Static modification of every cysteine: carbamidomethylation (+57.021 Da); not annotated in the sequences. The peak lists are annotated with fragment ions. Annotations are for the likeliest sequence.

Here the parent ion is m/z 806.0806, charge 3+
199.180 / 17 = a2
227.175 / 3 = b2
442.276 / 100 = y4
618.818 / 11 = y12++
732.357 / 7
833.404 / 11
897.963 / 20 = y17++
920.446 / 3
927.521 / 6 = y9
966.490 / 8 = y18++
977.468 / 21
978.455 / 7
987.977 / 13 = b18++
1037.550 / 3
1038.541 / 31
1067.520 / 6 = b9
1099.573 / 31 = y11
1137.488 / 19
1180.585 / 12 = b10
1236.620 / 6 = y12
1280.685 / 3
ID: LIEEHGPYQIHGDSAVLDPLGR 90%
Theoretical neutral mass: 2415.2183 Da
Precursor error: +0.7 ppm
Bonds covered: 8 of 21
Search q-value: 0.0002
From protein: AMP nucleosidase (PP_3662, Q88GQ6)
Location: 409-430
Species: Pseudomonas putida
Measured neutral mass: 2415.220 Da
Stretches of unproven order: G6-Q9, G12-D13, S14-D18, P19-R22

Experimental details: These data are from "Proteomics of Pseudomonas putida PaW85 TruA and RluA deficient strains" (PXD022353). organism=Pseudomonas putida KT2440. Sample details: strain: PaW85 (KT2440 isogenic); material: whole cells; genotype: truA deletion; medium: M9 glucose + casamino acids; time: mid-log phase. Digestion enzyme: trypsin. Data acquired on LTQ Orbitrap XL.